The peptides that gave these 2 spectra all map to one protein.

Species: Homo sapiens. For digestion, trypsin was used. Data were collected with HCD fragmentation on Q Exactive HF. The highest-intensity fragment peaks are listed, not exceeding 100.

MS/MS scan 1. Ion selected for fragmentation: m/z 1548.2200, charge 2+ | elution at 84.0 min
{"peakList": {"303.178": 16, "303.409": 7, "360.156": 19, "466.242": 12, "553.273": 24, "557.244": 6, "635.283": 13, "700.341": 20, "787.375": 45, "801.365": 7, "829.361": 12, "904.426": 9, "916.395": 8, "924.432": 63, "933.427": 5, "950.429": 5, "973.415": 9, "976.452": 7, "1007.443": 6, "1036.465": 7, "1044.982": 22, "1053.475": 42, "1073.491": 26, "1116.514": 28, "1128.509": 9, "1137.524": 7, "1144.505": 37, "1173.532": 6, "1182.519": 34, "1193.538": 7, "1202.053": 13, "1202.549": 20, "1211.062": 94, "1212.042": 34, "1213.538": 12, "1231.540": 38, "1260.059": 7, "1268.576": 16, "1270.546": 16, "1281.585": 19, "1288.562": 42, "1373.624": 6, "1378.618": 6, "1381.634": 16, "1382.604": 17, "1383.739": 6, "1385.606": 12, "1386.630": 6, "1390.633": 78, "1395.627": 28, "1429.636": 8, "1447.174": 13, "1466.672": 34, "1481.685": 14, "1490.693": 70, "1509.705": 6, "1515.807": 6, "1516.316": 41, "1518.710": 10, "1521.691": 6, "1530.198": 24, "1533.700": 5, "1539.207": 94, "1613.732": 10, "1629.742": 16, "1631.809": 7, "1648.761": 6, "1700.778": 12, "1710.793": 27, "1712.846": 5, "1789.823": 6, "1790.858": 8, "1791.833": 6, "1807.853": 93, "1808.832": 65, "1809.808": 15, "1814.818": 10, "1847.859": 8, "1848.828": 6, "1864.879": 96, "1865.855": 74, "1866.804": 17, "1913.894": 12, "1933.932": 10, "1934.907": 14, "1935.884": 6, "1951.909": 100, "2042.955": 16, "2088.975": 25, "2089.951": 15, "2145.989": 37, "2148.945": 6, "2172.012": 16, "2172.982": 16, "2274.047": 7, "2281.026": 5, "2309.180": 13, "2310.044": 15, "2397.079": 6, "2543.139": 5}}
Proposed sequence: DSLPFDFQGHSGPPFANVEEHSFSYGAR - strong
Assigned peaks:
1951.909 → y18+
1864.879 → y17+
1211.062 → y22++
1539.207 → parent-H2O++
1807.853 → y16+
1390.633 → y25++
1490.693 → y27++
924.432 → y8+
787.375 → y7+
1288.562 → b12+
1053.475 → y9+
1231.540 → b11+
2145.989 → y20+
1144.505 → b10+
1182.519 → y10+
1466.672 → y13+
1116.514 → a10+
1395.627 → y12+
1710.793 → y15+
1073.491 → y20++
2088.975 → y19+
553.273 → y5+
1044.982 → y19++
700.341 → y6+
1202.549 → y22-NH3++
1281.585 → y11+
360.156 → PFD internal
2042.955 → b19+
303.178 → y3+
1270.546 → b12-H2O+
1381.634 → y25-H2O++
1268.576 → y23++
1629.742 → b15+
1481.685 → y27-H2O++
1447.174 → y26++
635.283 → PFDFQ internal
1202.053 → y22-H2O++
1700.778 → b16+
466.242 → y4+
1385.606 → b13+
1913.894 → b18+
1213.538 → b11-H2O+
1613.732 → y14+
1814.818 → b17+
904.426 → y16++
1128.509 → y21-H2O++
1847.859 → y17-NH3+
976.452 → y18++
1260.059 → y23-NH3++
2274.047 → y21+
1137.524 → y21++
1036.465 → y9-NH3+
1378.618 → y12-NH3+
1007.443 → b9+
1789.823 → y16-H2O+
2543.139 → b23+
950.429 → b8+

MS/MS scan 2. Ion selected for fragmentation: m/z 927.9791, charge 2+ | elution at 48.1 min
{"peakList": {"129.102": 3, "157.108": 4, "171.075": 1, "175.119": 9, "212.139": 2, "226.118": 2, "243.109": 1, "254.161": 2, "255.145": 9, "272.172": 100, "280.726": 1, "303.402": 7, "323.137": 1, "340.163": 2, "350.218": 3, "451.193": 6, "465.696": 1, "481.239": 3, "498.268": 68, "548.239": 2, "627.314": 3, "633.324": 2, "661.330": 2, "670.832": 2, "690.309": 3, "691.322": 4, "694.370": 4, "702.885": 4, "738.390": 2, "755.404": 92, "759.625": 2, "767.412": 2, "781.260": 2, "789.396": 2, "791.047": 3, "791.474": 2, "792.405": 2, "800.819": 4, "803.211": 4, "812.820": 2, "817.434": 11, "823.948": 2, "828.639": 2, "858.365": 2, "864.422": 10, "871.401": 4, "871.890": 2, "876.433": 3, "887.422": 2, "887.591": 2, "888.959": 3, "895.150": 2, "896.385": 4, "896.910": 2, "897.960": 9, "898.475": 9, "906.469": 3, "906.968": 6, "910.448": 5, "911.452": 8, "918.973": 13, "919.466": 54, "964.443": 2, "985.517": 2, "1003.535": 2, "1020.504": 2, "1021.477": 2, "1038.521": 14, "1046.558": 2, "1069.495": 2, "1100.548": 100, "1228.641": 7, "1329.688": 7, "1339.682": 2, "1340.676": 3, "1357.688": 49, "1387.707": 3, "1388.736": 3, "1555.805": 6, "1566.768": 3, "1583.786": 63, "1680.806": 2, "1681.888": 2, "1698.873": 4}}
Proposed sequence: [Gln->pyro-Glu]-QPNQPLRPADKEPEPR - very strong
Assigned peaks:
1100.548 → b10+
272.172 → y2+
755.404 → y6+
498.268 → y4+
1583.786 → b14+
919.466 → parent-NH3++
1357.688 → b12+
1038.521 → y9+
918.973 → parent-H2O++
817.434 → b7+
255.145 → y2-NH3+
175.119 → y1+
1228.641 → b11+
1329.688 → a12+
451.193 → b4+
702.885 → y12++
157.108 → y1-H2O+
694.370 → y12-NH3++
1340.676 → b12-NH3+
481.239 → y4-NH3+
627.314 → y5+
1566.768 → b14-NH3+
985.517 → b9+
340.163 → PNQ internal
1339.682 → b12-H2O+
792.405 → b14++
1020.504 → y9-H2O+
254.161 → y2-H2O+
661.330 → b6+
226.118 → QP internal
670.832 → b12-NH3++
243.109 → NQ internal
323.137 → b3+

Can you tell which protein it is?
RNA-binding protein 6 (RBM6, P78332).

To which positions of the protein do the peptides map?
DSLPFDFQGHSGPPFANVEEHSFSYGAR (51-78), QPNQPLRPADKEPEPR (590-605).

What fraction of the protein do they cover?
That is 44 of 1123 residues, so 4%.